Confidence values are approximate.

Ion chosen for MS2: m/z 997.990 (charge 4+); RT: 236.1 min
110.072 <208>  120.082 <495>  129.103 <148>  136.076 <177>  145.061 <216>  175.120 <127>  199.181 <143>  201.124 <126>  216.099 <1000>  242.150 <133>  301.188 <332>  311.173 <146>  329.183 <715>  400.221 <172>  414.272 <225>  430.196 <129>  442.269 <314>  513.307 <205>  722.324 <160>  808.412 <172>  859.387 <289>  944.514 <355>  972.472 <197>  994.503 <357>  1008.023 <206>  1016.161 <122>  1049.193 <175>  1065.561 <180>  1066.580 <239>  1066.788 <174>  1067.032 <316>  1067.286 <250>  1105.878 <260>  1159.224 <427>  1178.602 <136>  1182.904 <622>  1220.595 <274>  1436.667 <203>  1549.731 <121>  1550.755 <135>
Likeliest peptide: SGALLAC[Carbamidomethyl]GIVNSGVRN[Deamidated]EC[Carbamidomethyl]DPALALLSDYVLHNSNTMR - 40% / SGALLAC[Carbamidomethyl]GIVN[Deamidated]SGVRNEC[Carbamidomethyl]DPALALLSDYVLHNSNTMR - 40% / SGALLAC[Carbamidomethyl]GIVNSGVRNEC[Carbamidomethyl]DPALALLSDYVLHNSNTMR with an M+1 precursor - 10%
From protein: 26S proteasome non-ATPase regulatory subunit 2 (PSMD2, Q13200)
Position in protein: 442-478
Peaks accounted for, taking the likeliest candidate:
m/z 110.072: imm H
m/z 136.076: imm Y
m/z 145.061: b(2)
m/z 175.120: y(1)
m/z 201.124: internal-LS
m/z 216.099: b(3)
m/z 242.150: internal-GAL
m/z 301.188: a(4)
m/z 311.173: b(4)-H2O
m/z 329.183: b(4)
m/z 414.272: a(5)
m/z 430.196: y(7)(2+)
m/z 442.269: b(5)
m/z 513.307: b(6)
m/z 722.324: y(6)
m/z 859.387: y(7)
m/z 972.472: y(8)
m/z 1008.023: y(18)(2+)
m/z 1220.595: b(24)(2+)
m/z 1436.667: y(12)
m/z 1549.731: y(13)

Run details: Source organism: Homo sapiens. Conditions of this sample: material: cells; extract: HLA class I bound peptides (immunoprecipitation); fraction: SCX fraction 3. Fragmentation mode: HCD.